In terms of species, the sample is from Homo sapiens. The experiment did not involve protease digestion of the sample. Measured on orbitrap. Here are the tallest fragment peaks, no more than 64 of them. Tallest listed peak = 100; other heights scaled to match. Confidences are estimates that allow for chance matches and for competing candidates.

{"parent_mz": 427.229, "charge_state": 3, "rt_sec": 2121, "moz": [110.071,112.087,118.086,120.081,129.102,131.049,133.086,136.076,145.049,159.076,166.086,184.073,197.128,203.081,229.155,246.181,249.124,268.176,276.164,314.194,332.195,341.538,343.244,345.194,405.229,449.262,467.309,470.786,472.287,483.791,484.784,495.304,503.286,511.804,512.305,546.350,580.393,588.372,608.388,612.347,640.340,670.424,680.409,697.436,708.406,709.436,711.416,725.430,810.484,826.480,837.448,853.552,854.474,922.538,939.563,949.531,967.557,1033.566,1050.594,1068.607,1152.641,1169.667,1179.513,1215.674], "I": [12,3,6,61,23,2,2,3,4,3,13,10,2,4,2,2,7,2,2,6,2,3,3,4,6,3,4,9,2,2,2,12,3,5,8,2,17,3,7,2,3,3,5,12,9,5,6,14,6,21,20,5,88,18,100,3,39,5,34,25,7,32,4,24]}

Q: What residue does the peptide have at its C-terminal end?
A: F = phenylalanine.

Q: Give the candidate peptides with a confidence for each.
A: KRFRHELM[+15.9949]F (99%)

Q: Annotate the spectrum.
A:
imm(H): 110.071
imm(R-NH3): 112.087
imm(F): 120.081
y1: 166.086
y2-CH4SO: 249.124
b2-NH3: 268.176
b4: 588.372
p++: 640.340
a5: 697.436
b5-NH3: 708.406
b5: 725.430
a6: 826.480
b6-NH3: 837.448
b6: 854.474
a7: 939.563
b7: 967.557
b8-CH4SO: 1050.594

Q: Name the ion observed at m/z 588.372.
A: Assignment for m/z 588.372: b4, i.e. the first 4 residues (KRFR), charge 1+.

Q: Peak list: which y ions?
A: y1.

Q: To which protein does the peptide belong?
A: Ubiquitin carboxyl-terminal hydrolase 33 (USP33, Q8TEY7), residues 617 to 625.

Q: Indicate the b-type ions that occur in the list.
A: b4, b5, b6 and b7.